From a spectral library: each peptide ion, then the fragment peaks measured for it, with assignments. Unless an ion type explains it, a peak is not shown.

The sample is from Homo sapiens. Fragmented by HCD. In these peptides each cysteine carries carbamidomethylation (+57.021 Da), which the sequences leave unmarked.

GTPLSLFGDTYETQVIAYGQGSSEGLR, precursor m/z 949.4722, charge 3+
- 120.082;120 [F immonium]
- 136.077;440 [Y immonium]
- 175.121;310 [y1]
- 183.151;252 [int. PL-CO]
- 211.146;63 [int. PL]
- 230.116;100 [int. TQ]
- 238.120;99 [b3-H2O]
- 280.166;54 [int. PLS-H2O]
- 288.204;52 [y2]
- 298.178;84 [int. PLS]
- 341.222;48 [int. QVI]
- 345.227;304 [y3]
- 349.154;59 [int. YGQ]
- 456.252;81 [b5]
- 474.272;91 [y4]
- 551.325;197 [b6-H2O]
- 561.305;207 [y5]
- 648.338;273 [y6]
- 698.394;115 [b7-H2O]
- 705.358;624 [y7]
- 816.389;84 [y8-NH3]
- 833.420;265 [y8]
- 890.437;1000 [y9]
- 1053.507;477 [y10]
- 1124.545;436 [y11]
- 1237.629;203 [y12]
Certainty: confident

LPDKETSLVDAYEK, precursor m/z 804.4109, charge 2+
- 129.102;423 [y1-H2O]
- 130.086;118 [y1-NH3]
- 136.075;186 [Y immonium]
- 147.112;223 [y1]
- 183.149;168 [a2]
- 211.143;130 [b2]
- 213.086;184 [int. PD]
- 244.128;108 [int. DK]
- 258.144;283 [y2-H2O]
- 276.154;246 [y2]
- 326.171;168 [b3]
- 341.181;294 [int. PDK]
- 439.216;229 [y3]
- 454.266;220 [b4]
- 470.224;133 [int. PDKE]
- 510.254;483 [y4]
- 565.298;169 [b5-H2O]
- 583.306;161 [b5]
- 625.279;332 [y5]
- 641.828;277 [y11^2]
- 684.356;94 [b6]
- 690.330;38 [y12-H2O^2]
- 699.346;128 [y12^2]
- 699.842;130 [y12^2 iso1]
- 724.349;184 [y6]
- 738.864;155 [y13-H2O^2]
- 747.866;1000 [y13^2]
- 771.389;141 [b7]
- 795.406;242 [p-H2O^2]
- 837.432;120 [y7]
- 884.471;133 [b8]
- 924.464;270 [y8]
- 983.539;111 [b9]
- 1008.498;41 [y9-NH3]
- 1025.514;560 [y9]
- 1098.554;156 [b10]
- 1136.539;91 [y10-H2O]
- 1154.559;469 [y10]
- 1169.613;129 [b11]
- 1282.655;97 [y11]
- 1332.657;117 [b12]
- 1397.682;242 [y12]
- 1461.721;89 [b13]
Certainty: confident